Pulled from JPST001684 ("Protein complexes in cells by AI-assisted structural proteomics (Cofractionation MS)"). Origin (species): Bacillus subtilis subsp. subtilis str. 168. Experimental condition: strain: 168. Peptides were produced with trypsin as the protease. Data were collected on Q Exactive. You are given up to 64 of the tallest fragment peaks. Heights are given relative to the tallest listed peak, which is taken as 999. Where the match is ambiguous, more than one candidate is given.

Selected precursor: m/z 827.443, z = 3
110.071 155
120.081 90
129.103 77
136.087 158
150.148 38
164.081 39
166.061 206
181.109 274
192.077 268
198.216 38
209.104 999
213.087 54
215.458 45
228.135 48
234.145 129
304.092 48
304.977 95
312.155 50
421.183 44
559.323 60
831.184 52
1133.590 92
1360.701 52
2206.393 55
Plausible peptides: {"AHPDVFNILLQVLEDGRLTDSK": 0.60}
Observed mass: 2479.307 Da
Marked peaks:
110.071 155 immonium H
120.081 90 immonium F
129.103 77 y(1)-H2O
136.087 158 none
150.148 38 none
164.081 39 none
166.061 206 none
181.109 274 a(2)
192.077 268 none
198.216 38 none
209.104 999 b(2)
213.087 54 internal PD
215.458 45 none
228.135 48 internal NI
234.145 129 y(2)
304.092 48 none
304.977 95 none
312.155 50 internal PDV
421.183 44 b(4)
559.323 60 none
831.184 52 none
1133.590 92 y(10)
1360.701 52 y(12)
2206.393 55 none